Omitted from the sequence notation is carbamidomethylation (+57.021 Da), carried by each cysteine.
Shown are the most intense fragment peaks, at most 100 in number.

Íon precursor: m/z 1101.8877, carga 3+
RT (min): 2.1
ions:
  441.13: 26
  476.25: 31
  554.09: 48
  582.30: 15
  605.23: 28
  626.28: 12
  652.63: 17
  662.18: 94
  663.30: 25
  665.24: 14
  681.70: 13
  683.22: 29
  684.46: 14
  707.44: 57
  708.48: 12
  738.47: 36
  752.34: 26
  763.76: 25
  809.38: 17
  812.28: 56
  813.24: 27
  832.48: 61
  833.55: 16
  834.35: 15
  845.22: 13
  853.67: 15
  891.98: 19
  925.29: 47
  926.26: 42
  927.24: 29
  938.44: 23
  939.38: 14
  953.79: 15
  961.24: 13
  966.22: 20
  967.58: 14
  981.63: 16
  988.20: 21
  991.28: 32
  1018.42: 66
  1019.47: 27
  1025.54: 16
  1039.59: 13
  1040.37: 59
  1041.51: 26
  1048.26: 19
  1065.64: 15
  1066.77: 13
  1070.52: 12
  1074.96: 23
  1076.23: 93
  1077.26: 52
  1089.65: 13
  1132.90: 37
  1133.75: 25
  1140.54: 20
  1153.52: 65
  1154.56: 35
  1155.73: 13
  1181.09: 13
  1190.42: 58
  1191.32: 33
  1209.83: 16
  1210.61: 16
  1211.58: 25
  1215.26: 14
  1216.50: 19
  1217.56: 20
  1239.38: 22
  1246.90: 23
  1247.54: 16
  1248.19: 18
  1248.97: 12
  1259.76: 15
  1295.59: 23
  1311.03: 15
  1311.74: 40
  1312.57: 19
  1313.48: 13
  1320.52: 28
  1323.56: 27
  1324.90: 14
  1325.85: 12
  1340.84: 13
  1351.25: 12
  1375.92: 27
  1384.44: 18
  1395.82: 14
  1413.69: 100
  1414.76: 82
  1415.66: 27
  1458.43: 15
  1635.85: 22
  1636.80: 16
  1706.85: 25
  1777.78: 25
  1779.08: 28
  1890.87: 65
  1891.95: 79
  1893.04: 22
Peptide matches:
  (pyro)-QVDDLEELDIGIQALAAIPVGAAGEGIGESDVR | uncertain, 50%
  (pyro)-QVDDLEELDIGIQAIAAIPVGAAGEGIGESDVR | uncertain, 50%
Neutral mass: 3302.641 Da
Annotation for the leading candidate: y15 (1413.69), y6 (662.18), y23++ (1076.23), b18 13C (1891.95), y10 (1018.42), b10 (1153.52), b18 (1890.87), y8 (832.48), b9 (1040.37), y25++ (1190.42), y15++ (707.44), b7 (812.28), b5 (554.09), b8 (925.29), y24++ (1132.90), b10 13C (1154.56), y21++ (991.28), y4 (476.25), b6 (683.22), y5 (605.23), b7 13C (813.24), y28++ (1375.92), b12 (1323.56), y10 13C (1019.47), b9 13C (1041.51), b4 (441.13), y16++ (763.76), b16 (1706.85), y6 13C (663.30), b17 (1777.78), a12 (1295.59), y26++ (1246.90), b15 (1635.85), y13 (1217.56), b15 13C (1636.80), y8 13C (833.55), b11 (1210.61), b30++ (1458.43), y27++ (1311.03), b6-H2O (665.24), y9 (961.24), y11 (1089.65)

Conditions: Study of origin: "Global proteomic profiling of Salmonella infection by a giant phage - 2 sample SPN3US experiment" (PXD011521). Proteolysis: trypsin. The instrument was LTQ Orbitrap Velos. MS2 resolution: low (0.5 m/z tolerance).